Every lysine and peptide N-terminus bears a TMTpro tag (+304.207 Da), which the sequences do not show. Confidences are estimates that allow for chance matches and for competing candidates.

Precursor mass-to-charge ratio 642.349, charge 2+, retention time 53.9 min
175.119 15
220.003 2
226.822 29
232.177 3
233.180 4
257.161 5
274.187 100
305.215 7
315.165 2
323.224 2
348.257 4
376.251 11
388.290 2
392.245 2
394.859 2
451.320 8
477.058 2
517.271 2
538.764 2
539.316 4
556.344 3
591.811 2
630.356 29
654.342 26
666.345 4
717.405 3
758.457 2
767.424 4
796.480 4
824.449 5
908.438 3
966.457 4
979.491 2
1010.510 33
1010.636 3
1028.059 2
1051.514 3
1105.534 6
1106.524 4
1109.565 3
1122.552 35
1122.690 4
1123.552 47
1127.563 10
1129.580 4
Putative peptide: AYDLGADVR [confident]
Mods: only the fixed ones | Theoretical neutral mass: 1282.6842 Da | Neutral mass: 1282.683 Da | Stretches of unproven order: A6-D7
Assignments: y1 = 175.119; y2-NH3 = 257.161; y2 = 274.187; cleaved tag = 305.215; a1 = 348.257; b1 = 376.251; y5 = 517.271; b2 = 539.316; y6 = 630.356; b3 = 654.342; b4 = 767.424; b5 = 824.449; y8 = 908.438; b7 = 1010.510

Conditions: The proteins underwent trypsin digestion. MS/MS acquired on Orbitrap Fusion Lumos.